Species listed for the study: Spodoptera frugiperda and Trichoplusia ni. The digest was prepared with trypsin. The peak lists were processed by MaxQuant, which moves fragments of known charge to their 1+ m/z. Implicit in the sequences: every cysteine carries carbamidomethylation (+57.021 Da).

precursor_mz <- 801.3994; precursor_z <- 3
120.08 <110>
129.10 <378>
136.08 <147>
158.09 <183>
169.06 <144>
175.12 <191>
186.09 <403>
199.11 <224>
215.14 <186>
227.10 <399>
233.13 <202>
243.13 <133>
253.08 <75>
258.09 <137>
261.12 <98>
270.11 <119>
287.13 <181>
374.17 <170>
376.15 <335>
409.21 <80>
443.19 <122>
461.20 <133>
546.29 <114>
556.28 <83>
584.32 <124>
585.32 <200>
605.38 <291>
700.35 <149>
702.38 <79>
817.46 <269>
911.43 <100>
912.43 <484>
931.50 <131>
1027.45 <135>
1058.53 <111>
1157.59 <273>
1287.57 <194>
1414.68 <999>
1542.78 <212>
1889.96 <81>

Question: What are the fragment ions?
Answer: 1414.68 (y12); 186.09 (b2); 227.10 (internal PE); 605.38 (y5); 1157.59 (y10); 817.46 (y7); 199.11 (internal TP); 1542.78 (y13); 175.12 (y1); 158.09 (a2); 287.13 (b3); 374.17 (internal PEF); 169.06 (b2-NH3); 258.09 (internal PC); 461.20 (internal PEFS); 931.50 (y8); 270.11 (b3-NH3); 1058.53 (y18(2+)); 120.08 (immonium F); 1889.96 (y16); 702.38 (internal PEFSLK)

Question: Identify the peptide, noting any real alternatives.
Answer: NATPEFSLKPCPENPDFAVLR
Estimated confidence: near certain
Lower-ranked matches: nothing close

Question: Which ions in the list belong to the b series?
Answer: b2 and b3.